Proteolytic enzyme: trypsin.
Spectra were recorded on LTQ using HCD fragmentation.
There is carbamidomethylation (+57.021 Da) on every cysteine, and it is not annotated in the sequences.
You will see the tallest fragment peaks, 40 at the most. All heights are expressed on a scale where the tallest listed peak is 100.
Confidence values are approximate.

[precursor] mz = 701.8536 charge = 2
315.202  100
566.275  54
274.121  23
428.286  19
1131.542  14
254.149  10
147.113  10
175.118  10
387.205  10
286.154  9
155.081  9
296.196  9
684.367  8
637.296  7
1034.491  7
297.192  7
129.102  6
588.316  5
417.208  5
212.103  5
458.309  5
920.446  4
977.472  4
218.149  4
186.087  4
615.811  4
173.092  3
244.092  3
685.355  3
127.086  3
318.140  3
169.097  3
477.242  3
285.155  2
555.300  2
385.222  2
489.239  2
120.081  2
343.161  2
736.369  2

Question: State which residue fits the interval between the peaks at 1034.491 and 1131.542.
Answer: The residue mass of proline (P) is 97.053, which matches the gap of 97.051.

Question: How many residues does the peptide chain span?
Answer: 15 residues in total.

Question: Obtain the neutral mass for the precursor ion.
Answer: That works out to 1401.693 Da: (m/z − 1.00728) × 2.

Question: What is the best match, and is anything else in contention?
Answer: ATVPGGPSVACSTAK - 99%

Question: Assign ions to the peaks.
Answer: 147.113 [y1 +K], 218.149 [y2 +A], 637.296 [y6], 736.369 [y7 +V], 920.446 [y9 +PS], 977.472 [y10 +G], 489.239 [y10++], 1034.491 [y11 +G], 1131.542 [y12 +P], 566.275 [y12++], 615.811 [y13++ +V], 173.092 [b2 +AT], 129.102 [y1-H2O], 155.081 [b2-H2O], 254.149 [b3-H2O], 212.103 [int. PGG]

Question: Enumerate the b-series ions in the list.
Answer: b2.

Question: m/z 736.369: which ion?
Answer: At m/z 736.369: y7, corresponding to the last 7 residues (VACSTAK), charge 1+.

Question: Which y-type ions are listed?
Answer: y1, y2, y6, y7, y9, y10, y11, y12 and y13.

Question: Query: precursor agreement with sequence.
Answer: The m/z should be 701.8534 in theory, so the error is +0.3 ppm.